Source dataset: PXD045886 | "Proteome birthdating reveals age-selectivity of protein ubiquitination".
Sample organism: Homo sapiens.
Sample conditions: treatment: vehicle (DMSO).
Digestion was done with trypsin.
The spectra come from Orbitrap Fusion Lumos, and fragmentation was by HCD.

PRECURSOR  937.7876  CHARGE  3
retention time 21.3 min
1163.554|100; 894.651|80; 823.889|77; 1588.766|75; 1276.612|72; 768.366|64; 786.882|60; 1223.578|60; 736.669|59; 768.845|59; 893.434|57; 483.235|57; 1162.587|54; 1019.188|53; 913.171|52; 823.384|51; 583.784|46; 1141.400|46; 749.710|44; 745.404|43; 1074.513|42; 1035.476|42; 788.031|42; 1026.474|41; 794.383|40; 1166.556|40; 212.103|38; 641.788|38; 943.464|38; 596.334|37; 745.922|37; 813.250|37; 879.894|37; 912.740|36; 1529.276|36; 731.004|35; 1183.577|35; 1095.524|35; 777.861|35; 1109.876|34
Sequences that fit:
#1 HTGPGILSM(ox)ANAGPNTNGSQFFIC(cam)TAK(+4): tentative, 60%
Labelled peaks: y5 at 596.33, y10 at 1162.59, y11 at 1276.61, y14 at 1588.77, b11 at 1095.52, b12 at 1166.56, b12++ at 583.78, b13 at 1223.58, b16++ at 768.37, b8-H2O at 745.40, b21-NH3++ at 1026.47, int GPG at 212.10